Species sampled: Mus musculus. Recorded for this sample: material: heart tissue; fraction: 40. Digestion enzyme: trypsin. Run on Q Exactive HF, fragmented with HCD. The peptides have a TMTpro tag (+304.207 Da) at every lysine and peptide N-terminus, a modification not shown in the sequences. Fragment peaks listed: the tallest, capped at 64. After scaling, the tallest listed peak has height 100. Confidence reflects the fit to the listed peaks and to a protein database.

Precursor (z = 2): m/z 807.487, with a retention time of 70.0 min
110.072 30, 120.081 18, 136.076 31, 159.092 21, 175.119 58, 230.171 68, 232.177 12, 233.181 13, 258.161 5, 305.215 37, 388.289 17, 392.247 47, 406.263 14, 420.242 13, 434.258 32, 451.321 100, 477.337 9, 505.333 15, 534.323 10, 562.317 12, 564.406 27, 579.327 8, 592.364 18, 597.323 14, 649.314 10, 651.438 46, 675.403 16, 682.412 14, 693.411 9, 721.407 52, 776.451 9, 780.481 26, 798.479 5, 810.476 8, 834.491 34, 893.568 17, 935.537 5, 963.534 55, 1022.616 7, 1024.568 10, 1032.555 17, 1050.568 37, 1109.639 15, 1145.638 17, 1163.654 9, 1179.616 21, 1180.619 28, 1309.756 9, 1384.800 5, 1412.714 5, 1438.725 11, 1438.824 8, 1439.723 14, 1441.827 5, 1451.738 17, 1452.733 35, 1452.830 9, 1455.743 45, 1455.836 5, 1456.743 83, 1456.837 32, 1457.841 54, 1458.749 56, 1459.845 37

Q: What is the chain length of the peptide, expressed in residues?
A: 9 residues long.

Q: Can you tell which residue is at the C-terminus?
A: Lysine, written K.

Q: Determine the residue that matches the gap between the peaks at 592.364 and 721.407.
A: The interval measures 129.043 and matches glutamate (E), residue mass 129.043.

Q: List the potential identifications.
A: SLSELESLK
Estimated probability: 99%

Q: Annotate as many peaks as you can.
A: y1 (451.32), y2 (564.41), y3 (651.44), y4 (780.48), y5 (893.57), y6 (1022.62), y7 (1109.64), b1 (392.25), b2 (505.33), b3 (592.36), b4 (721.41), b5 (834.49), b6 (963.53), b7 (1050.57), b8 (1163.65), b7-H2O (1032.56), b8-H2O (1145.64), a2 (477.34), a4 (693.41), a6 (935.54), precursor-H2O^2+ (798.48), whole tag (305.22)
Further peaks fit a co-eluting peptide: EGAITFTWVER [z=2] - y1 (175.12), b3 (562.32), b4 (675.40), b5 (776.45), b7 (1024.57), y10 (1179.62)